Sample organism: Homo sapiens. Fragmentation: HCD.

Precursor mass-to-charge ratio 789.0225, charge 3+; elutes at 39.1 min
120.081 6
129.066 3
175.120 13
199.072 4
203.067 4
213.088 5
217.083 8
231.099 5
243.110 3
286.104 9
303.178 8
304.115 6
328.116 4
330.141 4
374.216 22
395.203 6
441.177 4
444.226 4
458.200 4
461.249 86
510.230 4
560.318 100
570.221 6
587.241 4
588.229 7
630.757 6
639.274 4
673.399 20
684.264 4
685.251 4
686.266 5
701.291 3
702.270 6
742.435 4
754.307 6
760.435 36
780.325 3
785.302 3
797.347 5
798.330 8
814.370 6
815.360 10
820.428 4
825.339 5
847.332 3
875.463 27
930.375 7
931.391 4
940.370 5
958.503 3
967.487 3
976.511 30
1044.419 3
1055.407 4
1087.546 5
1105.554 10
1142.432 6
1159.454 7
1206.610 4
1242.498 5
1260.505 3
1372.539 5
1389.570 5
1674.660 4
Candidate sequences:
#1 AGGGSQ[Deamidated]ENLDNDTETDSLVSAQR	fair
#2 AGGGSQEN[Deamidated]LDNDTETDSLVSAQR	speculative
What each peak is for the first candidate: 129.066 -> b2; 175.120 -> y1; 199.072 -> internal SQ[Deamidated]-H2O; 203.067 -> internal DS; 213.088 -> internal TE-H2O; 217.083 -> internal SQ[Deamidated]; 231.099 -> internal TE; 243.110 -> b4; 286.104 -> internal TDS-H2O; 303.178 -> y2; 304.115 -> internal TDS; 330.141 -> b5; 374.216 -> y3; 441.177 -> b6-H2O; 444.226 -> y4-NH3; 461.249 -> y4; 560.318 -> y5; 570.221 -> b7-H2O; 588.229 -> b7; 673.399 -> y6; 684.264 -> b8-H2O; 685.251 -> b8-NH3; 702.270 -> b8; 760.435 -> y7; 797.347 -> b9-H2O; 798.330 -> b9-NH3; 815.360 -> b9; 875.463 -> y8; 930.375 -> b10; 958.503 -> y9-H2O; 976.511 -> y9; 1044.419 -> b11; 1087.546 -> y10-H2O; 1105.554 -> y10; 1142.432 -> b12-NH3; 1159.454 -> b12; 1206.610 -> y11; 1242.498 -> b13-H2O; 1260.505 -> b13; 1674.660 -> b17-H2O